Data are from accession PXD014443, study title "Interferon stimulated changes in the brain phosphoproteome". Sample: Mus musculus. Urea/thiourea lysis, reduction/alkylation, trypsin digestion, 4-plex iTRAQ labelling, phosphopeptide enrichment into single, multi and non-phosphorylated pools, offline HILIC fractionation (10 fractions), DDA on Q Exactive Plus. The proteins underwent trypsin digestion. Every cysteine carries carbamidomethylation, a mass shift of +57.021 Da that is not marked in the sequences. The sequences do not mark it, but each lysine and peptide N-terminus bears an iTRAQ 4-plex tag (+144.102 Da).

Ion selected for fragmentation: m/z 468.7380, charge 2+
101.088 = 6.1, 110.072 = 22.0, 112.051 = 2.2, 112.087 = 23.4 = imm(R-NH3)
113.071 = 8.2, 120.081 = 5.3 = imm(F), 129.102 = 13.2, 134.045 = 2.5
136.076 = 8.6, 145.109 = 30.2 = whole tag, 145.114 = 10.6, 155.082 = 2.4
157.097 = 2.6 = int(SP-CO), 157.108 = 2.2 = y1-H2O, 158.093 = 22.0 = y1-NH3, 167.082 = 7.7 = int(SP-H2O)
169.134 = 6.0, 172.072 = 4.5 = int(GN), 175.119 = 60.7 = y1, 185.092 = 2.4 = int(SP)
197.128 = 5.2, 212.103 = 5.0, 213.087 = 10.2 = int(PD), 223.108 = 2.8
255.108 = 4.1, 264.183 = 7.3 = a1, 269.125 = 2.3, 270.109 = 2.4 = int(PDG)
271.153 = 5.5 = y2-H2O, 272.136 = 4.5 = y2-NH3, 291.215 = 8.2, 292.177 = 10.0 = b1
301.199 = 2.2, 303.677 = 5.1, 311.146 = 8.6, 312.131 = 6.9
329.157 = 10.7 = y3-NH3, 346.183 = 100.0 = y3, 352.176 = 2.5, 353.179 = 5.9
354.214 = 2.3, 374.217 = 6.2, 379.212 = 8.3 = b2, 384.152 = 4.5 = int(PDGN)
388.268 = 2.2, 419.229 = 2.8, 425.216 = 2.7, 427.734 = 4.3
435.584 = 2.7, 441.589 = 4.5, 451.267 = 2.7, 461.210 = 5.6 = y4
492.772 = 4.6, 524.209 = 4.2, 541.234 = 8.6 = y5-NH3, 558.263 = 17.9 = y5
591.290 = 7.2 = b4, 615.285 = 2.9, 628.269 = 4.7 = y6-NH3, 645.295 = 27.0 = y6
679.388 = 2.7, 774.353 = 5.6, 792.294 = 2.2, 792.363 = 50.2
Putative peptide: FSPDGNR (confidence 99%)
Theoretical neutral mass: 935.4583 Da; Explained intensity: 62%; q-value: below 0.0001; Protein's organism: Mus musculus; Precursor neutral mass: 935.461 Da; Residues whose order the peaks leave open: G5-N6